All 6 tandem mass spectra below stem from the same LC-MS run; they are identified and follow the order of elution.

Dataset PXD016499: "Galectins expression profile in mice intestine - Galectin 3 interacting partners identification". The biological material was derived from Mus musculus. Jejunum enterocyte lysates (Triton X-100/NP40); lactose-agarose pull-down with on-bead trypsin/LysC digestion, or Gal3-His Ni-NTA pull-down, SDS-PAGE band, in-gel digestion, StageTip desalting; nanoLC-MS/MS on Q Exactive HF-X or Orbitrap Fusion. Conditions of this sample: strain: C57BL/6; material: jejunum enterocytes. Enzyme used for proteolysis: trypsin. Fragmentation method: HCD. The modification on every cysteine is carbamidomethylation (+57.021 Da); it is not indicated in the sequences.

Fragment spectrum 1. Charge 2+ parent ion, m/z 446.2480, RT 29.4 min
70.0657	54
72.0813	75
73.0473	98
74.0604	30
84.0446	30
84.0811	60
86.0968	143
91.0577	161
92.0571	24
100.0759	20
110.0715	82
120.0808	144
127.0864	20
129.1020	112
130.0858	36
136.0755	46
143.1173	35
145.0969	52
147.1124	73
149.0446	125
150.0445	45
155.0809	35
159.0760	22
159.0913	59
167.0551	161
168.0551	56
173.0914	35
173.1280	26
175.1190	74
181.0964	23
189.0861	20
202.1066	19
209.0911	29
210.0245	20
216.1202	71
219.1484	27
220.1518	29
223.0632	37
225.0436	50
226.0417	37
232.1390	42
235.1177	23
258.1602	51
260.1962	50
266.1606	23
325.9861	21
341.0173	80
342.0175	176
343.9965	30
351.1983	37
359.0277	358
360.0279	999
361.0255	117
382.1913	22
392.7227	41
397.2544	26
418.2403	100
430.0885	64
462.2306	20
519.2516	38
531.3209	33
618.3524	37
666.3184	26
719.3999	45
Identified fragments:
175.1190 → y1
232.1390 → y2
418.2403 → y4
531.3209 → y5
618.3524 → y6
719.3999 → y7
173.0914 → b2
351.1983 → y7-H2O++
155.0809 → b2-H2O
145.0969 → a2
72.0813 → immonium V
74.0604 → immonium T
86.0968 → immonium L/I
Putative peptide: ATTSISVGR, 90%
Chemical formula: C36H66N12O14; Precursor neutral mass: 890.481 Da

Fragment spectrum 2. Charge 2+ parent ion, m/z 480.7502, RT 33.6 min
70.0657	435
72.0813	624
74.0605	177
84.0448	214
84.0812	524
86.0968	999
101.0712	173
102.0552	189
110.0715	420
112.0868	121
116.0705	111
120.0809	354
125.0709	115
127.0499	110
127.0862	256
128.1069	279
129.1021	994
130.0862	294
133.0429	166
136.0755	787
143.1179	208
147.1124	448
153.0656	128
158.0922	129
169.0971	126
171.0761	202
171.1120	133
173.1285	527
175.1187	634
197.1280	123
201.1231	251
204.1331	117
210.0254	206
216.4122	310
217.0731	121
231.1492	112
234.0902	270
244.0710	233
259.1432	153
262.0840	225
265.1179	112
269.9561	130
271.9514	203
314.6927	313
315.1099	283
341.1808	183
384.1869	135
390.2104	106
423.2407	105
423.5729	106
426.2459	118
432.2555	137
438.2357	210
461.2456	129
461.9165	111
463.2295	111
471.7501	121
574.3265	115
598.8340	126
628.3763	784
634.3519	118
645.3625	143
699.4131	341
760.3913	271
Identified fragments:
175.1187 → y1
432.2555 → y4
628.3763 → y6
314.6927 → y6++
699.4131 → y7
262.0840 → b2
158.0922 → y1-NH3
315.1099 → b3-H2O
133.0429 → a1
234.0902 → a2
341.1808 → PVSG internal
70.0657 → immonium P
72.0813 → immonium V
74.0605 → immonium T
86.0968 → immonium L/I
112.0868 → immonium R-NH3
Putative peptide: CTAPVSGLR, 95%
Chemical formula: C39H69N13O13S; Precursor neutral mass: 959.486 Da

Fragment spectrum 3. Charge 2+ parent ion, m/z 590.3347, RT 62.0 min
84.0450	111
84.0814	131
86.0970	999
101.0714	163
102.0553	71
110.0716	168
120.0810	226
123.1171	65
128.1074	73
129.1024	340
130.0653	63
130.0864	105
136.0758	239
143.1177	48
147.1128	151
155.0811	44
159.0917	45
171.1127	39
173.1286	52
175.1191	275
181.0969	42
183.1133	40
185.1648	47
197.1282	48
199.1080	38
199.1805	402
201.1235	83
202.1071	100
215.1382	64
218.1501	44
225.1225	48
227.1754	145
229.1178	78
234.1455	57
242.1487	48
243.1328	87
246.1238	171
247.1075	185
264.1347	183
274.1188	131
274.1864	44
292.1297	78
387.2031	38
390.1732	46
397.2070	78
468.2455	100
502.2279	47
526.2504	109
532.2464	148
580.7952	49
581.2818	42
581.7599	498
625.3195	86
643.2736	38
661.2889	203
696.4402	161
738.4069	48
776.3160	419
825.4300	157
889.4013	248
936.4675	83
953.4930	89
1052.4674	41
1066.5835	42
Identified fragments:
147.1128 → y1
234.1455 → y2
397.2070 → y3
526.2504 → y4
625.3195 → y5
738.4069 → y6
825.4300 → y7
953.4930 → y8
1066.5835 → y9
227.1754 → b2
129.1024 → y1-H2O
130.0864 → y1-NH3
936.4675 → y8-NH3
468.2455 → y8-H2O++
199.1805 → a2
84.0450 → immonium E-H2O
84.0814 → immonium K-NH3
86.0970 → immonium L/I
101.0714 → immonium Q
102.0553 → immonium E
136.0758 → immonium Y
Putative peptide: ILQSLVEYSK, 99%
Chemical formula: C54H90N12O17; Precursor neutral mass: 1178.655 Da

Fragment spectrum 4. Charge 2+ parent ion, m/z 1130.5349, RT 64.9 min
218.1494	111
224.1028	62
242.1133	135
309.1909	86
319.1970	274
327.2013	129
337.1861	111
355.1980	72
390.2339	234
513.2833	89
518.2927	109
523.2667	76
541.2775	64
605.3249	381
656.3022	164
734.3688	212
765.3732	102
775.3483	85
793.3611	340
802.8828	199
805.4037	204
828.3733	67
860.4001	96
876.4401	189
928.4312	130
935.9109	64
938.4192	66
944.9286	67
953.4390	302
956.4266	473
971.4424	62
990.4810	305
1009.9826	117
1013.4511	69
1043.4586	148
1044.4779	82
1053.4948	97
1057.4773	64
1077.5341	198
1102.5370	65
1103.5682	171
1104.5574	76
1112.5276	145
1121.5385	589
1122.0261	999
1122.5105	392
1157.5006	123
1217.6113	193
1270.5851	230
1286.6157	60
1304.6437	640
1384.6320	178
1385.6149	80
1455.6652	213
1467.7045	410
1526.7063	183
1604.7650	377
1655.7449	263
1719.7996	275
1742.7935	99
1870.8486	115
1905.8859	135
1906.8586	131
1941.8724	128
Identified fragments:
218.1494 → y2
319.1970 → y3
390.2339 → y4
518.2927 → y5
605.3249 → y6
734.3688 → y7
805.4037 → y8
876.4401 → y9
990.4810 → y10
1103.5682 → y11
1217.6113 → y12
1304.6437 → y13
1467.7045 → y14
1604.7650 → y15
802.8828 → y15++
1719.7996 → y16
860.4001 → y16++
1905.8859 → y17
953.4390 → y17++
1009.9826 → y18++
1053.4948 → y19++
242.1133 → b3
355.1980 → b4
541.2775 → b5
656.3022 → b6
793.3611 → b7
956.4266 → b8
1043.4586 → b9
1157.5006 → b10
1270.5851 → b11
1384.6320 → b12
1455.6652 → b13
1526.7063 → b14
1655.7449 → b15
828.3733 → b15++
1870.8486 → b17
1941.8724 → b18
971.4424 → b18++
1057.4773 → b20++
944.9286 → y17-NH3++
224.1028 → b3-H2O
337.1861 → b4-H2O
523.2667 → b5-H2O
775.3483 → b7-H2O
938.4192 → b8-H2O
1013.4511 → b19-NH3++
327.2013 → a4
513.2833 → a5
928.4312 → a8
1121.5385 → precursor-H2O++
1122.0261 → precursor-NH3++
Putative peptide: GPSIWDHYSNLNAAESQATAK, 99%
Chemical formula: C98H146N28O34; Precursor neutral mass: 2259.055 Da

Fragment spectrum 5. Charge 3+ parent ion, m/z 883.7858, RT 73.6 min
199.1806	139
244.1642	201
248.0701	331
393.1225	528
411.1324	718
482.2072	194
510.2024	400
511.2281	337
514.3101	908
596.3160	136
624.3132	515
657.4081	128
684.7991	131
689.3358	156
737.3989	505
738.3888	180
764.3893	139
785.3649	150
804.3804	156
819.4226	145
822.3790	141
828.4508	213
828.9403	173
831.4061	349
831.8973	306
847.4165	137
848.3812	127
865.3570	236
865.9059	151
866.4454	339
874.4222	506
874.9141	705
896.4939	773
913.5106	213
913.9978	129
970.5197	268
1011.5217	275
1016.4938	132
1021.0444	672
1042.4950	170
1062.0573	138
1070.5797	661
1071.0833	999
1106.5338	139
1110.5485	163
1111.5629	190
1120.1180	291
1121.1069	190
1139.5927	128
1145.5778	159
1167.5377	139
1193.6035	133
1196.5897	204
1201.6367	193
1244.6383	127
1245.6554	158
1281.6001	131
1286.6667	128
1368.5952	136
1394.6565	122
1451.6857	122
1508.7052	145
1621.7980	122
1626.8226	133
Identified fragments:
514.3101 → y4
896.4939 → y8
1011.5217 → y9
828.4508 → y15++
970.5197 → y18++
1021.0444 → y19++
1070.5797 → y20++
1120.1180 → y21++
1201.6367 → y22++
248.0701 → b2
411.1324 → b3
510.2024 → b4
1062.0573 → y20-NH3++
393.1225 → b3-H2O
1621.7980 → b15-NH3
482.2072 → a4
1071.0833 → y20++ 13C
Putative peptide: CSYVVTNGLGVNVFKDPVADPNKR, 90%
Chemical formula: C116H185N33O36S; Precursor neutral mass: 2648.336 Da
Likely interfering peptide: GRVNFDDYTVNLGGLK, charge 2, m/z 884.45; its peaks: b6 689.3358, b10 1167.5377, b13 1451.6857, b14 1508.7052

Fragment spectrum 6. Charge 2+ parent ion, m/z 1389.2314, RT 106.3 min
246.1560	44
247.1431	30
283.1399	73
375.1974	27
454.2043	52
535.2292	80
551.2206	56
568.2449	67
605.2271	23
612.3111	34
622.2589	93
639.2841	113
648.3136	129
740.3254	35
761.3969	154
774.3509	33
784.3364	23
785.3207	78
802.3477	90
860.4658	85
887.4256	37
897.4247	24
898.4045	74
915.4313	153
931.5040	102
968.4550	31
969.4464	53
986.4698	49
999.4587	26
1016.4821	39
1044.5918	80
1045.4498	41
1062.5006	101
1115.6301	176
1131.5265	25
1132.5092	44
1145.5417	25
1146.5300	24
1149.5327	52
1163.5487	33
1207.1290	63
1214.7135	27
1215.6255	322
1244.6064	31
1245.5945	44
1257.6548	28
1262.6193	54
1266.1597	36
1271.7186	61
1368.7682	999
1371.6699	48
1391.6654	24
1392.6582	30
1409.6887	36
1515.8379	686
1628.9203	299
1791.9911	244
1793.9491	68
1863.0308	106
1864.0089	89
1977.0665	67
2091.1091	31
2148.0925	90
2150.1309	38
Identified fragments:
246.1560 → y2
375.1974 → y3
535.2292 → y4
648.3136 → y5
761.3969 → y6
860.4658 → y7
931.5040 → y8
1044.5918 → y9
1115.6301 → y10
1271.7186 → y12
1368.7682 → y13
1515.8379 → y14
1628.9203 → y15
1791.9911 → y16
1863.0308 → y17
1977.0665 → y18
2091.1091 → y19
1215.6255 → y23++
1266.1597 → y24++
247.1431 → b2
915.4313 → b9
986.4698 → b10
1149.5327 → b11
1262.6193 → b12
1409.6887 → b13
1207.1290 → y23-NH3++
1257.6548 → y24-NH3++
612.3111 → b6-H2O
897.4247 → b9-H2O
898.4045 → b9-NH3
968.4550 → b10-H2O
969.4464 → b10-NH3
1131.5265 → b11-H2O
1132.5092 → b11-NH3
1244.6064 → b12-H2O
1245.5945 → b12-NH3
1391.6654 → b13-H2O
1392.6582 → b13-NH3
283.1399 → PGQ internal
454.2043 → PGQGN internal
568.2449 → PGQGNN internal
Putative peptide: VFTPGQGNNAYIFPGVALAVILCEAR, 99%
Chemical formula: C127H197N33O35S; Precursor neutral mass: 2776.448 Da